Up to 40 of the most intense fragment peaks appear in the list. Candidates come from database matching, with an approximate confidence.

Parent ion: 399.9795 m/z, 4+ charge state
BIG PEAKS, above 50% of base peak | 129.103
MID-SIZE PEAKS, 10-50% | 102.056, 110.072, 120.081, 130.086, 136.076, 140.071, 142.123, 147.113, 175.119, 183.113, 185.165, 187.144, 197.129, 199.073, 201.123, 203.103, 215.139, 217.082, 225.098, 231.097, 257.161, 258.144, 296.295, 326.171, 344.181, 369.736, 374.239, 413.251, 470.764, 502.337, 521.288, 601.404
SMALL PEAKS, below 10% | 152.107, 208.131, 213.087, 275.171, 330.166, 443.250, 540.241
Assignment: LTEVLTDSHVKVQK
Reliability: 99%
Modifications: none; Error: +0.4 ppm; Cleavages seen: 12 of 13; Organism: Homo sapiens; Measured neutral mass: 1595.889 Da; Order not fixed by the main ion series: L1-T2
Fragment matches:
129.10 → y1-H2O
197.13 → b2-H2O
110.07 → immonium H
147.11 → y1
203.10 → int. TE-CO
326.17 → b3-H2O
130.09 → y1-NH3
231.10 → int. TE
521.29 → y9(2+)
413.25 → y7(2+)
187.14 → a2
199.07 → int. TD-H2O
215.14 → b2
601.40 → y5
344.18 → b3
225.10 → int. SH
258.14 → y2-NH3
502.34 → y4
470.76 → y8(2+)
102.06 → immonium E
374.24 → y3
257.16 → y2-H2O
369.74 → y6(2+)
217.08 → int. TD
275.17 → y2
213.09 → int. TE-H2O
443.25 → b4
330.17 → int. TEV

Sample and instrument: The sample under study is from Homo sapiens. Recorded for this sample: material: peripheral blood mononuclear cells; treatment: untreated control; extract: nuclear proteins; method: Q Exactive LC-MS/MS. Protease: trypsin. Fragmentation = HCD.